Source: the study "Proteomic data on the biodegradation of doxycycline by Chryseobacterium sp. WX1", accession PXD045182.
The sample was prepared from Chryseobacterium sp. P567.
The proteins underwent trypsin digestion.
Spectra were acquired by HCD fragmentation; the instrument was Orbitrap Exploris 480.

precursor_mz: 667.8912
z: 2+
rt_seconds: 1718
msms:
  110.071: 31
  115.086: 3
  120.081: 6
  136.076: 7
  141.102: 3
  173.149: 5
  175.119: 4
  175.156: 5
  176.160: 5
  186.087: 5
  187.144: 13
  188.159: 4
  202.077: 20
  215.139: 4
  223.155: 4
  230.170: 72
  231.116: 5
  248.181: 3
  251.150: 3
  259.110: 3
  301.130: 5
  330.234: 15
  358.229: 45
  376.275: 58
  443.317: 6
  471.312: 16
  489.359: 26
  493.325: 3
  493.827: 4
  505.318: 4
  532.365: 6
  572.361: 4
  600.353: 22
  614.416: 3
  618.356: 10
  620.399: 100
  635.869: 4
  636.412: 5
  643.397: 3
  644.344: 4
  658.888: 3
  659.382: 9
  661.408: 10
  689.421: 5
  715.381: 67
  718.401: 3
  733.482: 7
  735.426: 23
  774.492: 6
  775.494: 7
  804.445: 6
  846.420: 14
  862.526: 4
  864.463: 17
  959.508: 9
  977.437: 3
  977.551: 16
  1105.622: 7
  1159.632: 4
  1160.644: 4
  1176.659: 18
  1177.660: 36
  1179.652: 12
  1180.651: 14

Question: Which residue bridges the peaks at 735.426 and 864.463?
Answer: For a gap of 129.037, the match is glutamate (E), with residue mass 129.043.

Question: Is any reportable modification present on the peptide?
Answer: Yes, it bears a TMT 6/10/11-plex tag on the N-terminus, deamidation on N4 and a TMT 6/10/11-plex tag on K7.

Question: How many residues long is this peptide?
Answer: 7 amino acid residues.

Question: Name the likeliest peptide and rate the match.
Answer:
1) [TMT6plex]-QIEN[Deamidated]MIK[TMT6plex]	secure, 99%

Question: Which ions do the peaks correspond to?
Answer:
y1: 376.275
y2: 489.359
y3: 620.399
y4: 735.426
y5: 864.463
y6: 977.551
b1: 358.229
b2: 471.312
b3: 600.353
b4: 715.381
b5: 846.420
b6: 959.508
y4-NH3: 718.401
a1: 330.234
a2: 443.317
a3: 572.361
prec-H2O^2: 658.888
prec-NH3^2: 659.382
tag ion: 230.170

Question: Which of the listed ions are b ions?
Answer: b1, b2, b3, b4, b5 and b6.

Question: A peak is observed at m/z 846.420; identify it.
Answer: The signal at m/z 846.420 corresponds to b5, namely the first 5 residues (QIENM), charge 1+.